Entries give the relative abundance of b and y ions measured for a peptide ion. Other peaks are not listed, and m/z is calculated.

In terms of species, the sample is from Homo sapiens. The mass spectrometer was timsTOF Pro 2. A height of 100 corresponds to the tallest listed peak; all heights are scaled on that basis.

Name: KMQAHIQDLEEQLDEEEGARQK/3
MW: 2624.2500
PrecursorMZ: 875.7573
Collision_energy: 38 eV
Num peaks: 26
388.201 23 b3
409.212 36 y7 2+
459.238 35 b4
473.733 20 y8 2+
531.247 20 y9 2+
533.279 29 b9 2+
559.331 31 y5
587.789 100 y10 2+
597.800 9 b10 2+
662.322 28 b11 2+
688.374 44 y6
709.381 21 b6
726.351 25 b12 2+
817.416 19 y7
840.406 27 b14 2+
894.916 44 y15 2+
952.467 10 b8
969.449 79 b16 2+
1015.487 23 y17 2+
1061.486 22 y9
1062.481 45 b18 2+
1084.017 21 y18 2+
1098.000 10 b19 2+
1174.570 23 y10
1194.594 41 b10
1240.080 56 b21 2+

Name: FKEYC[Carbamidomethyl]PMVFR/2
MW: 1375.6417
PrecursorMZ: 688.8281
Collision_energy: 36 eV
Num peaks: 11
276.171 69 b2
322.187 9 y2
405.213 47 b3
421.256 49 y3
552.296 31 y4
568.277 21 b4
649.349 58 y5
728.307 44 b5
809.380 22 y6
972.443 63 y7
1101.486 100 y8

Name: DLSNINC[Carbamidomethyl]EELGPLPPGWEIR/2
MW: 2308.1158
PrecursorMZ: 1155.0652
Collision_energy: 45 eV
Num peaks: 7
288.203 100 y2
854.452 39 y7
1064.589 23 y9
1121.610 77 y10
1234.694 20 y11
1245.542 16 b11
1455.678 36 b13

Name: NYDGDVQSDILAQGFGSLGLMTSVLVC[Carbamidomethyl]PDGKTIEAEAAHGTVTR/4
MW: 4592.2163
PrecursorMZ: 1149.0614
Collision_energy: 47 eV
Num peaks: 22
278.114 28 b2
393.140 29 b3
565.189 13 b5
571.283 10 y11 2+
664.257 24 b6
792.316 60 b7
956.963 100 y18 2+
1006.497 38 y19 2+
1063.039 21 y20 2+
1107.459 12 b10
1112.573 48 y21 2+
1141.560 91 y11
1156.089 33 y22 2+
1206.613 28 y23 2+
1220.543 20 b11
1272.133 20 y24 2+
1291.580 54 b12
1328.675 36 y25 2+
1357.186 12 y26 2+
1413.728 38 y27 2+
1587.800 65 y31 2+
1623.729 11 b15

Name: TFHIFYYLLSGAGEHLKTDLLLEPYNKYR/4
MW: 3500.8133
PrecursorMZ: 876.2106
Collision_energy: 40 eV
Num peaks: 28
338.182 15 y2
386.182 100 b3
420.722 15 y6 2+
466.277 69 y3
485.243 37 y7 2+
486.734 15 b7 2+
499.266 75 b4
580.320 54 y4
598.327 66 y9 2+
743.383 57 y5
800.396 72 b14 2+
809.398 88 b6
840.436 94 y6
883.496 15 y14 2+
969.479 58 y7
972.461 58 b7
1016.547 15 y16 2+
1080.576 63 y18 2+
1082.563 18 y8
1085.546 52 b8
1097.552 51 b19 2+
1109.087 31 y19 2+
1152.603 35 y20 2+
1198.630 42 b9
1209.145 40 y21 2+
1210.636 45 b21 2+
1265.687 15 y22 2+
1428.750 52 y24 2+

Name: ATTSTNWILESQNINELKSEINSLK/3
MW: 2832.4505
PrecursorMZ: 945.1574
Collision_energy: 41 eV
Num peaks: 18
347.229 63 y3
461.272 45 y4
462.219 16 b5
580.830 16 y10 2+
637.851 26 y11 2+
703.398 8 y6
762.342 8 b7
858.960 29 y15 2+
875.426 8 b8
918.525 17 y8
923.481 21 y16 2+
980.023 100 y17 2+
1036.565 56 y18 2+
1129.605 35 y19 2+
1186.626 39 y20 2+
1187.100 66 b21 2+
1280.666 23 y22 2+
1331.190 23 y23 2+

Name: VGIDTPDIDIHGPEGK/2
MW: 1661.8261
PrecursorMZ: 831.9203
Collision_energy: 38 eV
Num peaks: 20
333.177 23 y3
385.208 47 b4
430.230 22 y4
486.256 79 b5
487.251 100 y5
624.310 49 y6
698.336 25 b7
737.394 62 y7
811.420 21 b8
852.421 32 y8
926.447 54 b9
965.505 10 y9
1080.532 23 y10
1176.589 23 b11
1177.585 71 y11
1233.611 43 b12
1278.632 22 y12
1393.659 21 y13
1459.706 9 b14
1516.728 26 b15

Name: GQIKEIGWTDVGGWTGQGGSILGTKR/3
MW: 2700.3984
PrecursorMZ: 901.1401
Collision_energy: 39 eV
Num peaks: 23
461.283 27 y4
537.307 32 y11 2+
556.309 30 b5
564.788 34 b10 2+
587.831 71 y12 2+
669.393 31 b6
687.451 13 y6
737.892 48 y15 2+
764.383 13 b14 2+
831.505 43 y8
888.526 29 y9
895.463 49 y18 2+
988.503 29 y19 2+
1016.585 27 y10
1017.014 32 y20 2+
1128.568 30 b10
1138.077 44 y22 2+
1149.579 30 b23 2+
1174.654 26 y12
1200.103 100 b24 2+
1258.666 47 y24 2+
1341.680 16 b13
1474.776 13 y15

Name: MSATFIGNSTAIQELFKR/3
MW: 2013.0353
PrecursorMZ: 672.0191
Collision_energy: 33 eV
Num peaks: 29
219.080 3 b2
290.117 9 b3
303.214 10 y2
391.165 15 b4
450.282 31 y3
467.279 17 y7 2+
502.798 32 y8 2+
538.233 10 b5
553.322 15 y9 2+
563.366 29 y4
596.838 16 y10 2+
651.317 13 b6
653.859 17 y11 2+
682.370 100 y12 2+
692.409 34 y5
738.912 31 y13 2+
812.446 16 y14 2+
820.468 46 y6
862.970 38 y15 2+
898.489 19 y16 2+
933.552 34 y7
942.005 14 y17 2+
1004.589 22 y8
1105.636 23 y9
1192.668 29 y10
1306.711 8 y11
1363.733 13 y12
1476.817 12 y13
1623.885 7 y14

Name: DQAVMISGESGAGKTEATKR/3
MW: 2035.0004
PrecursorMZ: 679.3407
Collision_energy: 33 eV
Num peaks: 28
244.093 54 b2
315.130 100 b3
404.262 10 y3
414.198 58 b4
475.299 35 y4
481.275 18 y9 2+
509.786 19 y10 2+
545.239 41 b5
553.302 27 y11 2+
604.341 24 y5
617.823 25 y12 2+
646.334 43 y13 2+
658.323 4 b6
689.850 56 y14 2+
705.389 26 y6
746.392 60 y15 2+
811.912 82 y16 2+
833.484 4 y7
861.446 51 y17 2+
890.505 31 y8
896.965 60 y18 2+
961.543 23 y9
1018.564 28 y10
1105.596 17 y11
1234.639 10 y12
1291.660 16 y13
1378.692 23 y14
1491.776 17 y15

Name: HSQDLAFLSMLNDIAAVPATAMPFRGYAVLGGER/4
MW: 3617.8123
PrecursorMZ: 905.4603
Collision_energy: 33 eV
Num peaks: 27
400.190 17 b7 2+
456.732 63 b8 2+
500.248 68 b9 2+
581.268 19 b5
622.311 100 b11 2+
652.305 32 b6
726.874 9 y13 2+
736.846 19 b13 2+
793.388 40 b14 2+
799.373 7 b7
812.917 50 y15 2+
828.906 75 b15 2+
864.425 17 b16 2+
896.962 34 y17 2+
912.457 8 b8
913.959 22 b17 2+
946.496 36 y18 2+
982.015 64 y19 2+
999.489 35 b9
1017.533 53 y20 2+
1074.075 7 y21 2+
1130.530 7 b10
1131.589 38 y22 2+
1188.610 35 y23 2+
1243.614 17 b11
1245.152 7 y24 2+
1310.672 19 y25 2+

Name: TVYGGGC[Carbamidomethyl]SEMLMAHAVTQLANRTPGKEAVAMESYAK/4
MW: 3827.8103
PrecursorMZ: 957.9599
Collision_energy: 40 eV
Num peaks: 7
201.123 37 b2
364.187 44 b3
783.331 59 b15 2+
1083.055 100 y20 2+
1132.589 57 y21 2+
1168.107 12 y22 2+
1272.155 28 y24 2+

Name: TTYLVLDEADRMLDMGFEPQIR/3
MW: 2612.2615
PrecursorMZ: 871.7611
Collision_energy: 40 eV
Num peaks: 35
203.103 19 b2
366.166 31 b3
416.262 20 y3
479.250 77 b4
489.247 6 y8 2+
513.314 72 y4
578.318 20 b5
639.322 15 b11 2+
642.357 15 y5
691.403 11 b6
704.842 12 b12 2+
746.874 33 y12 2+
761.385 6 b13 2+
789.425 15 y6
804.387 14 y13 2+
806.429 11 b7
839.906 28 y14 2+
846.447 38 y7
884.418 3 b15 2+
904.427 24 y15 2+
961.940 44 y16 2+
977.487 36 y8
1006.509 8 b9
1018.482 71 y17 2+
1068.017 100 y18 2+
1092.514 24 y9
1124.559 27 y19 2+
1205.598 7 y10
1206.090 35 y20 2+
1277.637 12 b11
1336.639 11 y11
1408.678 10 b12
1521.762 6 b13
1607.767 3 y13
1636.789 8 b14

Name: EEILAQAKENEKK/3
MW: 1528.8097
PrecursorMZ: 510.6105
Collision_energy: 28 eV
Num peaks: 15
259.092 22 b2
388.219 13 y6 2+
404.250 10 y3
487.767 48 y8 2+
518.293 24 y4
523.285 100 y9 2+
579.828 29 y10 2+
636.370 30 y11 2+
647.336 20 y5
684.356 10 b6
755.393 17 b7
775.431 28 y6
846.468 11 y7
974.527 11 y8
1045.564 25 y9